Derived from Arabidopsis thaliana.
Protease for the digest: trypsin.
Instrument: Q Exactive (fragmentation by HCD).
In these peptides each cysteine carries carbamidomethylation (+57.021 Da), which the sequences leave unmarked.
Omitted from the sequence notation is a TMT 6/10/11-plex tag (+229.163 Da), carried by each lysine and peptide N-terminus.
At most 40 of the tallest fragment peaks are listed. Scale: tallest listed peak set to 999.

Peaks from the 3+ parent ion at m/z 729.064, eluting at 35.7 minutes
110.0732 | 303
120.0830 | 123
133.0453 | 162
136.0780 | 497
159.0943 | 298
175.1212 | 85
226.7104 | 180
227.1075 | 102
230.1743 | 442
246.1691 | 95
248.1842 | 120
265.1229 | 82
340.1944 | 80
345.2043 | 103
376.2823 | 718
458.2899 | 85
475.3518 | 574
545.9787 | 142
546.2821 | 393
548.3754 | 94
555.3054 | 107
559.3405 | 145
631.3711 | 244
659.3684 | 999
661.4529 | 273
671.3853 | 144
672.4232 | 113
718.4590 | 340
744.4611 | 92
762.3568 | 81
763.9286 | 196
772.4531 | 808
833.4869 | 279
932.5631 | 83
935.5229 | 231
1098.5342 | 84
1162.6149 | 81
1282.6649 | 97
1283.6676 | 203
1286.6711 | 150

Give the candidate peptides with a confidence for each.
DSNLIYTGCVDGWVK - high

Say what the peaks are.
[(133.0453, "imm C(cam)"), (136.0780, "imm Y"), (159.0943, "imm W"), (230.1743, "cleaved tag"), (265.1229, "int. YT"), (345.2043, "b1"), (376.2823, "y1"), (475.3518, "y2"), (546.2821, "b3"), (631.3711, "a4"), (659.3684, "b4"), (718.4590, "y4"), (744.4611, "a5"), (772.4531, "b5"), (833.4869, "y5"), (932.5631, "y6"), (935.5229, "b6")]